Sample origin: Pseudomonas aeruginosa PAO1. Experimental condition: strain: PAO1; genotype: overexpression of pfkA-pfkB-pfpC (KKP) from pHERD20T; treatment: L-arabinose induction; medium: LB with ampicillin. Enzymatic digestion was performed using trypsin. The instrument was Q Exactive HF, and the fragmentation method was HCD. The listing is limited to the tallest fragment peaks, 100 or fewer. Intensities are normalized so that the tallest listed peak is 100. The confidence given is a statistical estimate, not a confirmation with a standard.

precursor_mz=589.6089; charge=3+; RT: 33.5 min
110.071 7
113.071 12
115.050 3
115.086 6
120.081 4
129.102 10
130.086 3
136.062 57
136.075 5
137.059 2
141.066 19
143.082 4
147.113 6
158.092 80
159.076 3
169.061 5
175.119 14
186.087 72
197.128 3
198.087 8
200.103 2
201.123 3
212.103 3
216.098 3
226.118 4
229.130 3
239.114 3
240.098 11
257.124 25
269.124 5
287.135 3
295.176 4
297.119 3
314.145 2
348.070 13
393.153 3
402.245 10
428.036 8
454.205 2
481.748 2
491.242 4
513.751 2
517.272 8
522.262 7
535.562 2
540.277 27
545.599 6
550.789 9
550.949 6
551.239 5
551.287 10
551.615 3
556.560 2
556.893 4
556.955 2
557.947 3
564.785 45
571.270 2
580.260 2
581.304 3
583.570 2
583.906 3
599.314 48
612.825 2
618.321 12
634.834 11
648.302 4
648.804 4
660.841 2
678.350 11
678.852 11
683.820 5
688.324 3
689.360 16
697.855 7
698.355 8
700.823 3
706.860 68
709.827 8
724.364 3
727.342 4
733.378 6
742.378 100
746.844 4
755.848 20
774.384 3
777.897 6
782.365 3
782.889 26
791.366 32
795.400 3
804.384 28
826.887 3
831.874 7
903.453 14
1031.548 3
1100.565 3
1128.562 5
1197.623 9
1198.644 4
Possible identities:
- NAAGSAPS(ph)KVDATDNLR - 0.99
Formula: C68H116N23O30P
Explained intensity: 66%
Backbone bonds with an ion: 14 of 16
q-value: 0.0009
Organism: Pseudomonas aeruginosa
Observed mass: 1765.805 Da
Residues the ladder does not order: P7-S8, N15-L16
Labelled peaks: [(115.086, "int(AA-CO)"), (141.066, "int(SA-H2O)"), (143.082, "int(AA)"), (158.092, "a2"), (159.076, "int(SA)"), (169.061, "b2-NH3"), (175.119, "y1"), (186.087, "b2"), (198.087, "int(AGS-H2O)"), (200.103, "int(AAG)"), (216.098, "int(AGS)"), (229.130, "a3"), (239.114, "b3-H2O"), (240.098, "b3-NH3"), (257.124, "b3"), (287.135, "int(AAGS)"), (297.119, "b4-NH3"), (314.145, "b4"), (393.153, "int(PS(ph)K)"), (402.245, "y3"), (454.205, "b6-H2O"), (517.272, "y4"), (550.789, "y10-H3PO4(2+)"), (551.287, "y10-H3PO4(2+) 13C"), (599.314, "y11-H3PO4(2+)"), (618.321, "y5"), (634.834, "y12-H3PO4(2+)"), (648.302, "y11(2+)"), (648.804, "y11(2+) 13C"), (678.350, "y13-H3PO4(2+)"), (678.852, "y13-H3PO4(2+) 13C"), (683.820, "y12(2+)"), (689.360, "y6"), (706.860, "y14-H3PO4(2+)"), (727.342, "y13(2+)"), (742.378, "y15-H3PO4(2+)"), (746.844, "y14-H2O(2+)"), (755.848, "y14(2+)"), (777.897, "y16-H3PO4(2+)"), (782.365, "y15-H2O(2+)"), (791.366, "y15(2+)"), (804.384, "y7"), (826.887, "y16(2+)"), (903.453, "y8"), (1031.548, "y9"), (1100.565, "y10-H3PO4"), (1197.623, "y11-H3PO4")]